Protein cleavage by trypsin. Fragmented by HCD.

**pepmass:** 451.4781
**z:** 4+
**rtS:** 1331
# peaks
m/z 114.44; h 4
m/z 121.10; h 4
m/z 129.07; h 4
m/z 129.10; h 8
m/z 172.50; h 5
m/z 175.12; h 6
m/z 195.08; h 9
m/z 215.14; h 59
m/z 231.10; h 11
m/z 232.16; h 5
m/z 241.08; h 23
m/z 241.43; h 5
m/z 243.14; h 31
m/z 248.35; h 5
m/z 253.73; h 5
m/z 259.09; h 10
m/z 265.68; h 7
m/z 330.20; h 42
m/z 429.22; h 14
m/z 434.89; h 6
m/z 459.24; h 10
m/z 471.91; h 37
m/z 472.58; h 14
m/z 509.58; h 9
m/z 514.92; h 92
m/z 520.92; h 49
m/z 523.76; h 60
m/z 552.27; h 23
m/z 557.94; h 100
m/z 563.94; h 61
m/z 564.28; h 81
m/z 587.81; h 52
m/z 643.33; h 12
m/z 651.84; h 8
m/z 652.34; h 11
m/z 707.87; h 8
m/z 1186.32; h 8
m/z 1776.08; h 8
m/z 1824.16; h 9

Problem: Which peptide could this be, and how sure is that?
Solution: LEEEQKEEEERKAR
Reliability: firm

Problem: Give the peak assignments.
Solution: 564.28 = y13+++ M+1, 563.94 = y13+++, 523.76 = y8++, 215.14 = a2, 587.81 = y9++, 520.92 = y12+++, 330.20 = y5++, 243.14 = b2, 241.08 = internal-EE-H2O, 643.33 = y10-NH3++, 231.10 = internal-EE-CO, 459.24 = y7++, 259.09 = internal-EE, 651.84 = y10++, 265.68 = y4++, 434.89 = y10+++, 175.12 = y1